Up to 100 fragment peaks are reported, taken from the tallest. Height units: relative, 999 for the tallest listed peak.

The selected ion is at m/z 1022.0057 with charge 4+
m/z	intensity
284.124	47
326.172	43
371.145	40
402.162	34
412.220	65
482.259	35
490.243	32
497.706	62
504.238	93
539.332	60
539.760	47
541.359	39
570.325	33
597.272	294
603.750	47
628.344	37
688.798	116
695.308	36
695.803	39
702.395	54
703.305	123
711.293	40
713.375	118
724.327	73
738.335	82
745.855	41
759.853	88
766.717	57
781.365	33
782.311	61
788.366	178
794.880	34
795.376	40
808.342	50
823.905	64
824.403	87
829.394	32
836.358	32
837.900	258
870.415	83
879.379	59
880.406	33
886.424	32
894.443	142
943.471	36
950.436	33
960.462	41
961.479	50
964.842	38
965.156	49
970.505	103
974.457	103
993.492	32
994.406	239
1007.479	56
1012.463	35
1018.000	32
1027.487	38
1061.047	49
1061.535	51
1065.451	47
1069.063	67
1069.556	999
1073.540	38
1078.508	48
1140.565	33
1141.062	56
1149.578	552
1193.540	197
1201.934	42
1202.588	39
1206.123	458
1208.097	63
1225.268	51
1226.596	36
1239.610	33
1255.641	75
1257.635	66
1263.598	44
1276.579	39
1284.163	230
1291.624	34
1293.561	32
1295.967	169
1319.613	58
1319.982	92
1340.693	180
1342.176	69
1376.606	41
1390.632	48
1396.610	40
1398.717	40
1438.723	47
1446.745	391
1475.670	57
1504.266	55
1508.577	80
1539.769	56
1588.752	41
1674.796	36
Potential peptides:
- KAPDAGGC(cam)LHADPDLGVLC(cam)PTGC(cam)QLQEALLQ(deam)QERPIR (very low, 25%)
- KAPDAGGC(cam)LHADPDLGVLC(cam)PTGC(cam)QLQEALLQQ(deam)ERPIR (very low, 25%)
- KAPDAGGC(cam)LHADPDLGVLC(cam)PTGC(cam)QLQ(deam)EALLQQERPIR (very low, 20%)
- KAPDAGGC(cam)LHADPDLGVLC(cam)PTGC(cam)Q(deam)LQEALLQQERPIR (very low, 15%)
The peaks do not settle the modification site.
Organism: Homo sapiens
Assigned peaks for the first candidate: 1069.556: y18²⁺, 1149.578: y19²⁺, 1206.123: y20²⁺, 1446.745: y25²⁺, 597.272: b12²⁺, 837.900: b17²⁺, 1284.163: y22²⁺, 1193.540: b12, 1340.693: y23²⁺, 788.366: b16²⁺, 1295.967: y35³⁺, 894.443: b18²⁺, 703.305: b14²⁺, 713.375: y18³⁺, 970.505: y16²⁺, 974.457: b19²⁺, 504.238: b10²⁺, 759.853: b15²⁺, 870.415: b9, 1255.641: y21²⁺, 412.220: b4, 766.717: y19³⁺, 1141.062: y19-NH3²⁺, 1007.479: b10, 1539.769: y27²⁺, 1504.266: y26²⁺, 1225.268: y33³⁺, 1061.047: y18-NH3²⁺, 1078.508: b11, 284.124: internal-APD, 539.760: b11²⁺, 1263.598: y34³⁺, 326.172: internal-PDL, 541.359: y4, 964.842: y25³⁺, 1674.796: b17, 482.259: internal-PDLGV, 1140.565: y19-H2O²⁺, 829.394: b17-NH3²⁺

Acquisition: The sample derives from Homo sapiens. Enzyme: trypsin. Fragmentation by HCD.